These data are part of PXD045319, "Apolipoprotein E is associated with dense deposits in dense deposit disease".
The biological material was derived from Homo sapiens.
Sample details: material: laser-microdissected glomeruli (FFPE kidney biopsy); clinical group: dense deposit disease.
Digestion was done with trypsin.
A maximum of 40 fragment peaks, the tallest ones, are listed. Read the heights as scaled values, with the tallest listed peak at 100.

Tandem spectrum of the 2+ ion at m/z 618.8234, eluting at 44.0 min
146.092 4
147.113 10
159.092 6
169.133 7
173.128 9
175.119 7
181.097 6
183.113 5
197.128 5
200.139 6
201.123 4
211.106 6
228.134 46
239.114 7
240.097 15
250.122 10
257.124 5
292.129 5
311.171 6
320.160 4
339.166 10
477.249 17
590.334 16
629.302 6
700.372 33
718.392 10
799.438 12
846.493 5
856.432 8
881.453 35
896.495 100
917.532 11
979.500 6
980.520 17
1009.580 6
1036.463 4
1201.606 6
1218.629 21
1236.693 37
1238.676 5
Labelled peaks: y1 +K 147.113, y2 +C 250.122, y5 +GGI 477.249, y6 +L 590.334, y7 +Q 718.392, y8 +Y 881.453, y9 +V 980.520, b2 +QQ 257.124, b2-H2O 239.114, b2-NH3 240.097, b3-NH3 339.166, b5-H2O 629.302, b8-H2O 856.432, LGG internal 228.134
Possible peptides: {"QQVYQLGGICK": "firm, 99%"}
PTMs: none
Molecular formula: C54H89N15O16S
Theoretical neutral mass: 1235.6332 Da
Precursor mass error: -0.8 ppm
Intensity explained: 39%
Cleavages seen: 7 of 10
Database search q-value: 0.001
Protein's organism: Homo sapiens